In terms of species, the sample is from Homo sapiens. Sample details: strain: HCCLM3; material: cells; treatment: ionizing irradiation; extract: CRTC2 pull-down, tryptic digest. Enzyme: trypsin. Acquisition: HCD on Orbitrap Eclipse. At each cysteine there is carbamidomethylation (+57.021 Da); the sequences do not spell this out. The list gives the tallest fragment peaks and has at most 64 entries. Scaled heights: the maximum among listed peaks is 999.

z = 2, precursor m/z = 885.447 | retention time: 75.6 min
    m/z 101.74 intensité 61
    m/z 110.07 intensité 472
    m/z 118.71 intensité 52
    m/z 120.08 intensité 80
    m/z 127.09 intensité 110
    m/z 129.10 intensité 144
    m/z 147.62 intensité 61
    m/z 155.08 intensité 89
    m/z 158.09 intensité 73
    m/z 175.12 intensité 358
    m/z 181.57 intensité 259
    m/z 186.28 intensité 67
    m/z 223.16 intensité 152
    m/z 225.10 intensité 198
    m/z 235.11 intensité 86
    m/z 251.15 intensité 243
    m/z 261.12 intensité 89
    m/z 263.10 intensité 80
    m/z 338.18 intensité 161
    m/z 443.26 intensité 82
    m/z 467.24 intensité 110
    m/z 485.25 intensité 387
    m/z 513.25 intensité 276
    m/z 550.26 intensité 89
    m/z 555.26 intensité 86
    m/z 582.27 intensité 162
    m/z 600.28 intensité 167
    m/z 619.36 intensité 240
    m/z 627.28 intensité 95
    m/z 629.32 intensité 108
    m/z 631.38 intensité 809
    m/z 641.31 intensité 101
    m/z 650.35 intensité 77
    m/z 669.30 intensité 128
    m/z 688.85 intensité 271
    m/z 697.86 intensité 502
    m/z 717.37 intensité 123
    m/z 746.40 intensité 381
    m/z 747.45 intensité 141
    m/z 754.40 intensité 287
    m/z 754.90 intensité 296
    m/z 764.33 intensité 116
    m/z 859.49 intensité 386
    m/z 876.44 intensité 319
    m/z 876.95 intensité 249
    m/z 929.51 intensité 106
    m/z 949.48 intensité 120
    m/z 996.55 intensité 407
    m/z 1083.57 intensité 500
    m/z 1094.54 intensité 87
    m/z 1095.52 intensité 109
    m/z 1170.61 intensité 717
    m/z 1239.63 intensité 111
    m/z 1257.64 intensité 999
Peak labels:
ion	m/z
y1	175.12
y5	631.38
y6	746.40
y7	859.49
y8	996.55
y9	1083.57
y10	1170.61
y11	1257.64
y11 2+	629.32
y12 2+	697.86
y13 2+	754.40
b2	263.10
b4	513.25
b5	600.28
y1-NH3	158.09
y11-H2O	1239.63
y12-H2O 2+	688.85
b5-H2O	582.27
b6-H2O	669.30
a2	235.11
a4	485.25
p-H2O 2+	876.44
LH-CO internal	223.16
HS internal	225.10
LH internal	251.15
LHS internal	338.18
Imm-H	110.07
Imm-F	120.08
y13 2+ M+1	754.90
Peptide matches:
#1 FDLHSSSHIDTLLER (99%)
Modifications: none | Bond coverage: 10 of 14 | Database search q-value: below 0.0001 | Protein: Serine/threonine-protein phosphatase 6 regulatory subunit 3 (PPP6R3, Q5H9R7) | Protein's organism: Homo sapiens | Residues whose order the peaks leave open: F1-D2, T11-E14